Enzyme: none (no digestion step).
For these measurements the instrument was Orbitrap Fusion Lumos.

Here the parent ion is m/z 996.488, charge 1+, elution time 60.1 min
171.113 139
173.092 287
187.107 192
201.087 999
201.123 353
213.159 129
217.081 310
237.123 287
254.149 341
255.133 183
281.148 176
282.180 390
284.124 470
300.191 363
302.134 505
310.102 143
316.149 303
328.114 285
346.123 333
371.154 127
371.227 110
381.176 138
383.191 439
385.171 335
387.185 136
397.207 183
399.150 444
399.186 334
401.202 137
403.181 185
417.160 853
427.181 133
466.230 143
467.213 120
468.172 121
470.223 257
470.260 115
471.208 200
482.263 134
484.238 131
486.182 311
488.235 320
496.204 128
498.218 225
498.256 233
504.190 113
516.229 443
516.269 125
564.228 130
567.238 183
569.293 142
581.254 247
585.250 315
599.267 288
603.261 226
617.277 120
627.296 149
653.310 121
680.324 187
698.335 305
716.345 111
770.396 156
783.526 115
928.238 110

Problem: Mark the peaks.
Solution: 281.148 [y2]; 201.087 [b2]; 302.134 [b3]; 417.160 [b4]; 516.229 [b5]; 603.261 [b6]; 716.345 [b7]; 399.150 [b4-H2O]; 498.218 [b5-H2O]; 585.250 [b6-H2O]; 698.335 [b7-H2O]; 173.092 [a2]; 488.235 [a5]; 282.180 [internal-VSL-H2O]; 300.191 [internal-VSL]; 316.149 [internal-TDV]; 328.114 [internal-ETD-H2O]; 346.123 [internal-ETD]; 403.181 [internal-TDVS]

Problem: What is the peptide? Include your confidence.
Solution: AETDVSLVY
Confidence: 99%
Alternatives: none

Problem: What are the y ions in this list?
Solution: y2.

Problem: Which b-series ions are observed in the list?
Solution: b2, b3, b4, b5, b6 and b7.

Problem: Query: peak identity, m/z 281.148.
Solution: The ion y2 accounts for m/z 281.148: the last 2 residues (VY), charge 1+.

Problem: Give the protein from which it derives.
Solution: Multiple epidermal growth factor-like domains protein 8 (MEGF8, Q7Z7M0), residues 714 to 722.